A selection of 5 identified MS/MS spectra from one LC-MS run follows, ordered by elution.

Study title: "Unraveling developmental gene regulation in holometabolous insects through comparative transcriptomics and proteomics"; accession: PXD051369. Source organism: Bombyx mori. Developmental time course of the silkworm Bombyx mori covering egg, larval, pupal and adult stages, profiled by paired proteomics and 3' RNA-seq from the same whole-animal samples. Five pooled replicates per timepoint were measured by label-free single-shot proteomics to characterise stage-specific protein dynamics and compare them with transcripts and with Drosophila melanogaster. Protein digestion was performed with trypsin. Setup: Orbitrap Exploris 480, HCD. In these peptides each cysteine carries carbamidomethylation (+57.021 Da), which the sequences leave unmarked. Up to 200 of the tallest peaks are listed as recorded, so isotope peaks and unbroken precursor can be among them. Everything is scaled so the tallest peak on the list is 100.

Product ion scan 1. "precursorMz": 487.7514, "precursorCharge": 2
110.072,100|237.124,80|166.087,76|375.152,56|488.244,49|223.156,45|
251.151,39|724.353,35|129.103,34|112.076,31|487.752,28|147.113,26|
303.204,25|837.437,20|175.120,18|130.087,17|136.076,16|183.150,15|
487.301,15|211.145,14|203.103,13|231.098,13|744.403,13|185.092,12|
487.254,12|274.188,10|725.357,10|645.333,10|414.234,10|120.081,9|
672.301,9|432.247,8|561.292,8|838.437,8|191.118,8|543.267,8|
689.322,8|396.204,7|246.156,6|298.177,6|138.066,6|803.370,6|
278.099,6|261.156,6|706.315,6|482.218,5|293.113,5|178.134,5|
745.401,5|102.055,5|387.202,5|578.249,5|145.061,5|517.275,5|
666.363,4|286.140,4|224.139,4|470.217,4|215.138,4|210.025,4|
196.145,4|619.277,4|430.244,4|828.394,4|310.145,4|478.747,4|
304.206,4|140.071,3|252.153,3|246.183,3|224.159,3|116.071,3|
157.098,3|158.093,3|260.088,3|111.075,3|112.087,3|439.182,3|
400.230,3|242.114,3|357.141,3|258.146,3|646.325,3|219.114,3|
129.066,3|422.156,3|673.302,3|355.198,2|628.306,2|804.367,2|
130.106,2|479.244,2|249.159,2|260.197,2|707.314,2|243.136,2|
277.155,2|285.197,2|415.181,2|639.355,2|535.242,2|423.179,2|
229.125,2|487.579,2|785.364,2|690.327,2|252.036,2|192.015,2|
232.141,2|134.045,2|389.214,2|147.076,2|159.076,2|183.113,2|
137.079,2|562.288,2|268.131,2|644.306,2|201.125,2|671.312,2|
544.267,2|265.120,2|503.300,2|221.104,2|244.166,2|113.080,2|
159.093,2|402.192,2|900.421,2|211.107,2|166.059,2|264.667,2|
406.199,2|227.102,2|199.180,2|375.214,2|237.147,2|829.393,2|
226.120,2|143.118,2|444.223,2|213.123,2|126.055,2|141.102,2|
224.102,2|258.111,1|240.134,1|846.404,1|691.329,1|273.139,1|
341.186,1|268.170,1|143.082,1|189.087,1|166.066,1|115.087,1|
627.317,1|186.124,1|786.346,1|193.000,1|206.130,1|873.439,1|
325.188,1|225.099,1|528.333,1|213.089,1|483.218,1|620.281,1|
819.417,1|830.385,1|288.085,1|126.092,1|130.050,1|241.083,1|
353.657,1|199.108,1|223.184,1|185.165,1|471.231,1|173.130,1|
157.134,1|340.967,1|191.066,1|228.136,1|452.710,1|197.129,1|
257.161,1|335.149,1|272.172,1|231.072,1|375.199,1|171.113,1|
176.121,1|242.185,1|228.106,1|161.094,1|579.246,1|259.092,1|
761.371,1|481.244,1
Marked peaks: 175.120: y1, 274.188: y2, 389.214: y3, 517.275: y4, 645.333: y5, 744.403: y6, 873.439: y7, 231.098: b2, 158.093: y1-NH3, 257.161: y2-NH3, 627.317: y5-H2O, 628.306: y5-NH3, 213.089: b2-H2O, 203.103: a2, 478.747: precursor-H2O²⁺, 487.752: precursor²⁺, 102.055: immonium E, 112.087: immonium R-NH3, 176.121: y1+i, 479.244: precursor-H2O²⁺+i, 745.401: y6+i
Putative peptide: TEVQQDVR, 90%
Bonds covered: 7 of 7
From protein: Signal recognition particle 9 kDa protein (SRP9, Q0N2S0)
Measured neutral mass: 973.488 Da

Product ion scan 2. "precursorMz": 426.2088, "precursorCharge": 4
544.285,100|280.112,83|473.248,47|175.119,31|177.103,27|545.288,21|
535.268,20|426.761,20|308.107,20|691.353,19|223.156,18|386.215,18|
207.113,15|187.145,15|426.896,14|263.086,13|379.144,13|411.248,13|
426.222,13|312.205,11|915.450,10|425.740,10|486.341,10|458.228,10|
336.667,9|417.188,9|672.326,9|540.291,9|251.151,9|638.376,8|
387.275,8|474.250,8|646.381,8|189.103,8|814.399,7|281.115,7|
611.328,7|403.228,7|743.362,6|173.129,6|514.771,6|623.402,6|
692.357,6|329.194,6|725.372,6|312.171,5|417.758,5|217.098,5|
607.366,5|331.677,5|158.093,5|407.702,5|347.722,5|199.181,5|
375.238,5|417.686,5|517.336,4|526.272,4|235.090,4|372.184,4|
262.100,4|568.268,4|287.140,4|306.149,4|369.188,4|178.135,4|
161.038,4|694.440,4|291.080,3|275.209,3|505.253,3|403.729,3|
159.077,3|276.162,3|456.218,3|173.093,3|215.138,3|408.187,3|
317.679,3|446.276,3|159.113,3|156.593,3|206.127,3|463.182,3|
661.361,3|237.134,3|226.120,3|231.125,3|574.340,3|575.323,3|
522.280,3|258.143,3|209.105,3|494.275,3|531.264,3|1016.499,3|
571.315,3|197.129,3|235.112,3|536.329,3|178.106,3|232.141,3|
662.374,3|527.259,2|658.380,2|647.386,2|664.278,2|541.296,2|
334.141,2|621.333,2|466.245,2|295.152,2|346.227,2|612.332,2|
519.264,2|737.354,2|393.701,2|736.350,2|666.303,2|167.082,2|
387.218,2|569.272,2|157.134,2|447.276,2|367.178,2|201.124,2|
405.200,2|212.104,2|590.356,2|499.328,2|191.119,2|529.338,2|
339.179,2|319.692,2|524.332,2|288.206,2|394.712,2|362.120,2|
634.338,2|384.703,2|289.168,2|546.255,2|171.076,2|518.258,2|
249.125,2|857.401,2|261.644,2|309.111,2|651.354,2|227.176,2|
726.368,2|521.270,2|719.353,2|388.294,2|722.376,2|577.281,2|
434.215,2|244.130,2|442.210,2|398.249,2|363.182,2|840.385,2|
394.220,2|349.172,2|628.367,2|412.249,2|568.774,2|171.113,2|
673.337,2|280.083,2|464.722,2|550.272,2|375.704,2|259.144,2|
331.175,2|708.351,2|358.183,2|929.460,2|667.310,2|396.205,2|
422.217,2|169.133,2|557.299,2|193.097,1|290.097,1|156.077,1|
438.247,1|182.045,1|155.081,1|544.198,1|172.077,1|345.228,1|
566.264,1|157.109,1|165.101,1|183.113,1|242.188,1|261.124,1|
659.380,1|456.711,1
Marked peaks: 175.119: y1, 156.593: y2²⁺, 411.248: y3, 206.127: y3²⁺, 540.291: y4, 611.328: y5, 725.372: y6, 929.460: y8, 1016.499: y9, 577.281: y10²⁺, 235.112: b2, 306.149: b3, 546.255: b10²⁺, 157.109: y1-H2O, 158.093: y1-NH3, 295.152: y2-NH3, 394.220: y3-NH3, 522.280: y4-H2O, 261.644: y4-H2O²⁺, 708.351: y6-NH3, 217.098: b2-H2O, 531.264: b5-H2O, 207.113: a2, 412.249: y3+i, 541.296: y4+i, 612.332: y5+i
Putative peptide: YAADKHSGFNAEVHR, 90%
Bonds covered: 11 of 14
From protein: Putative cuticle protein (BmorCPR111, C0H6V3)
Measured neutral mass: 1700.806 Da
Probable second peptide in the scan: HIITAAHCVTR (3+, m/z 426.90): 251.151: b2, 375.238: y3, 535.268: y4, 672.326: y5, 743.362: y6, 814.399: y7, 915.450: y8

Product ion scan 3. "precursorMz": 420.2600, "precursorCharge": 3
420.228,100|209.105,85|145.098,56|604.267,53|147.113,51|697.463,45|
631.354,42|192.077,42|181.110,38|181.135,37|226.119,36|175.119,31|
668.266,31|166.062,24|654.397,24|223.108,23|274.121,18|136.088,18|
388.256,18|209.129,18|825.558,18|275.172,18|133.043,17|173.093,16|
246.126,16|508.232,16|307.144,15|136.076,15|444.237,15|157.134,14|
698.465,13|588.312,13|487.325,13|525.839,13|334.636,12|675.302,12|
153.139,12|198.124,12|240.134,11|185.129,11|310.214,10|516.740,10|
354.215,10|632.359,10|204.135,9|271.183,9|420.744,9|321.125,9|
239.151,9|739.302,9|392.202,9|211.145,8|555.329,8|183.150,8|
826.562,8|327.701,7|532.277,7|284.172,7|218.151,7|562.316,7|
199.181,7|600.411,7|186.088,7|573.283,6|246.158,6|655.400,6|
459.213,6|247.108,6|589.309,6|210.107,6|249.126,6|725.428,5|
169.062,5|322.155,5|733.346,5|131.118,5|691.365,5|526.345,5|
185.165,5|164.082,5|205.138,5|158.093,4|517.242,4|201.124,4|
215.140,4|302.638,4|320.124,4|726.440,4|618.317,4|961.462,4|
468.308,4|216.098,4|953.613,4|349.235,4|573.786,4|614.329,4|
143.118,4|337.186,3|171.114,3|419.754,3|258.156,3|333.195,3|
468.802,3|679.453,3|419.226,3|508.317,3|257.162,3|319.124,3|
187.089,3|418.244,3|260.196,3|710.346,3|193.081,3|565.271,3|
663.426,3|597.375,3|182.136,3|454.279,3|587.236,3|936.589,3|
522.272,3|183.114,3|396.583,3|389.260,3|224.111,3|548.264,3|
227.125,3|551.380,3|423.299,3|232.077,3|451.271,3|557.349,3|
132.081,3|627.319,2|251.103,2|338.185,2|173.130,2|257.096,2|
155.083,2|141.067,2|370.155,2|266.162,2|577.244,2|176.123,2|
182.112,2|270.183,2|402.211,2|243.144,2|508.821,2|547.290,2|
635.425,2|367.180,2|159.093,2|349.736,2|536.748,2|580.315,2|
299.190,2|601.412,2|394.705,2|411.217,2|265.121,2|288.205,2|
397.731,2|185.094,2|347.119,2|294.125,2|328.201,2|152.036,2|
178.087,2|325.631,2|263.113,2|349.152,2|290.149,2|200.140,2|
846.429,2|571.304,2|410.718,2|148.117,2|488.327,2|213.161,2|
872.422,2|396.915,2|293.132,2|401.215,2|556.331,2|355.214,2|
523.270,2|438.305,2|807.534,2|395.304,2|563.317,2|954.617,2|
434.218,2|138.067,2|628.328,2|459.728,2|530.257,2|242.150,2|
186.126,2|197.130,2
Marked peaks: 147.113: y1, 218.151: y2, 275.172: y3, 388.256: y4, 487.325: y5, 600.411: y6, 697.463: y7, 349.235: y7²⁺, 825.558: y8, 953.613: y9, 525.839: y10²⁺, 396.583: y11³⁺, 209.105: b2, 434.218: b4, 562.316: b5, 200.140: y2-H2O, 201.124: y2-NH3, 257.162: y3-H2O, 936.589: y9-NH3, 468.802: y9-NH3²⁺, 181.110: a2, 242.150: int. IGA, 270.183: int. VIG, 310.214: int. PLV, 354.215: int. PQK, 423.299: int. PLVI, 451.271: int. PQKP, 148.117: y1+i, 182.112: a2+i, 210.107: b2+i, 349.736: y7²⁺+i, 389.260: y4+i, 396.915: y11³⁺+i, 488.327: y5+i, 526.345: y10²⁺+i, 563.317: b5+i, 601.412: y6+i, 698.465: y7+i, 826.562: y8+i, 954.617: y9+i
Putative peptide: AHPQKPLVIGAK, 99%
Bonds covered: 11 of 11
From protein: Peptidase S1 domain-containing protein (A0A8R1WIG0)
Measured neutral mass: 1257.758 Da

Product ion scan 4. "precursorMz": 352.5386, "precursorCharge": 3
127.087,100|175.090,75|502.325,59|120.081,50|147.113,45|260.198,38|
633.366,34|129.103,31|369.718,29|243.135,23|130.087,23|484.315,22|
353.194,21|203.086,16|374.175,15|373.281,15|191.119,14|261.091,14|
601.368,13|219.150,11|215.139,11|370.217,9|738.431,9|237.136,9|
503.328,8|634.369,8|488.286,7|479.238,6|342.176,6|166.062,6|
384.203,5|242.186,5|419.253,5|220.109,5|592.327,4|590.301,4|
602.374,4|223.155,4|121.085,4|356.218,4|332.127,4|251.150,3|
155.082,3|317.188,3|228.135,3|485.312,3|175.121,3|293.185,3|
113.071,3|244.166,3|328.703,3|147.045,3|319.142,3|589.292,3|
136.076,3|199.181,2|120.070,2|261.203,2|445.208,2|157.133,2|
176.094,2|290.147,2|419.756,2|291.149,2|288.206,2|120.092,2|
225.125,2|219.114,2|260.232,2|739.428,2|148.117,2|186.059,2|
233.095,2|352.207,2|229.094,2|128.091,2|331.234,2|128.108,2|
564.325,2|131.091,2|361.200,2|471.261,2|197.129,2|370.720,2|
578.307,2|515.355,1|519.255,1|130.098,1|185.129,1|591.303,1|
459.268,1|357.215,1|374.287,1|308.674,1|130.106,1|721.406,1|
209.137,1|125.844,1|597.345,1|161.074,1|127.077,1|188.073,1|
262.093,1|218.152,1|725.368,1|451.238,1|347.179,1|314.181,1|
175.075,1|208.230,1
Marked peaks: 147.113: y1, 260.198: y2, 488.286: y4, 601.368: y5, 738.431: y6, 369.718: y6²⁺, 419.253: y7²⁺, 219.114: b2, 129.103: y1-H2O, 130.087: y1-NH3, 242.186: y2-H2O, 357.215: y3-NH3, 471.261: y4-NH3, 721.406: y6-NH3, 361.200: y6-NH3²⁺, 191.119: a2, 342.176: int. LNN, 384.203: int. FVH, 479.238: int. HLNN, 120.081: immonium F, 121.085: immonium F+i, 130.106: y1-H2O+i, 131.091: y1-NH3+i, 148.117: y1+i, 261.203: y2+i, 370.217: y6²⁺+i, 370.720: y6²⁺+2i, 419.756: y7²⁺+i, 602.374: y5+i, 739.428: y6+i
Putative peptide: AFVHLNNLK, 99%
Bonds covered: 6 of 8
From protein: Connectin (A0A8R1WKU4)
Measured neutral mass: 1054.594 Da

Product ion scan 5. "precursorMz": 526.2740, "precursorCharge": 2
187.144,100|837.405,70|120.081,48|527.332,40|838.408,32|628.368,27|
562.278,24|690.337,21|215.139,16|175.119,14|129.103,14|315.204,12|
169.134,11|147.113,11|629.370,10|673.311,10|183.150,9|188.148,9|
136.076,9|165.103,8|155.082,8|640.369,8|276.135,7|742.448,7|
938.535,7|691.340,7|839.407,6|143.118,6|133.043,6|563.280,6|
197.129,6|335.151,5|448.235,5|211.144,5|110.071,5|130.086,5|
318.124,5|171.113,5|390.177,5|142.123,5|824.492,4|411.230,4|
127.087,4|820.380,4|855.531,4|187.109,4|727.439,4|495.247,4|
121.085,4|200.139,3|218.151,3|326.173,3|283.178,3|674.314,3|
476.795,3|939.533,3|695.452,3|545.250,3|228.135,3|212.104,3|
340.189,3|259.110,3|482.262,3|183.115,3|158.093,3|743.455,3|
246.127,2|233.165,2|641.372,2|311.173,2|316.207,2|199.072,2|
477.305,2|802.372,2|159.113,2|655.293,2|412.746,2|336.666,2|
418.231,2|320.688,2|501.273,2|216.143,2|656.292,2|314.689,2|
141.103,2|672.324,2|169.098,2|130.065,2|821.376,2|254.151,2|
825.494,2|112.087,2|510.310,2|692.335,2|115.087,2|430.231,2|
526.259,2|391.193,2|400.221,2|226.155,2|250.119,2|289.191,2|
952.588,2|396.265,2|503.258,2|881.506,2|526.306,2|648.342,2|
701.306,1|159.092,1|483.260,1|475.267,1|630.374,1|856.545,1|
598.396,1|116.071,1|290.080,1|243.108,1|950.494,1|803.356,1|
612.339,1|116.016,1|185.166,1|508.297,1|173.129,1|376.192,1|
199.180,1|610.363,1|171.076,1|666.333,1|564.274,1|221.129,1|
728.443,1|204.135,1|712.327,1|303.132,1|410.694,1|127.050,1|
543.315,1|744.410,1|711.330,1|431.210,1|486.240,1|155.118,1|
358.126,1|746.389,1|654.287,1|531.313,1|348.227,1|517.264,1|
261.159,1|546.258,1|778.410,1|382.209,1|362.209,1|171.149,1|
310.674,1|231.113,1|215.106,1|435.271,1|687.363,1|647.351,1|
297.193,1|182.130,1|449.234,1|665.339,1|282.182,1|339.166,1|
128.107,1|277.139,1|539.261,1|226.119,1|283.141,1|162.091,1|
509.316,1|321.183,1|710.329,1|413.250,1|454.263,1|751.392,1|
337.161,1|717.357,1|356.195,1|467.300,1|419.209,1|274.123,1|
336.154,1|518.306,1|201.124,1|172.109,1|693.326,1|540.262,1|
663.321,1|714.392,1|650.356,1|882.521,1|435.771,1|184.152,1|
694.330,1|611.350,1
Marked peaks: 175.119: y1, 335.151: y2, 448.235: y3, 562.278: y4, 690.337: y5, 837.405: y6, 419.209: y6²⁺, 950.494: y7, 215.139: b2, 362.209: b3, 158.093: y1-NH3, 318.124: y2-NH3, 431.210: y3-NH3, 545.250: y4-NH3, 673.311: y5-NH3, 337.161: y5-NH3²⁺, 820.380: y6-NH3, 410.694: y6-NH3²⁺, 197.129: b2-H2O, 187.144: a2, 517.264: precursor-H2O²⁺, 233.165: int. IF-CO, 243.108: int. QN, 246.127: int. IC-CO, 261.159: int. IF, 274.123: int. IC, 276.135: int. FQ, 356.195: int. QNI, 390.177: int. FQN, 112.087: immonium R-NH3, 120.081: immonium F, 133.043: immonium C(cam), 121.085: immonium F+i, 188.148: a2+i, 216.143: b2+i, 277.139: int. FQ+i, 336.154: y2+i, 449.234: y3+i, 546.258: y4-NH3+i, 563.280: y4+i, 674.314: y5-NH3+i, 691.340: y5+i, 821.376: y6-NH3+i, 838.408: y6+i, 839.407: y6+2i
Putative peptide: TIFQNICR, 99%
Bonds covered: 7 of 7
From protein: Nesprin-1 (A0A8R2HSD0)
Measured neutral mass: 1050.533 Da
Probable second peptide in the scan: LGGPVPLEAAK (2+, m/z 526.31): 147.113: y1, 171.113: b2, 218.151: y2, 228.135: b3, 418.231: y4, 531.313: y5, 628.368: y6, 727.439: y7, 824.492: y8, 881.506: y9, 938.535: y10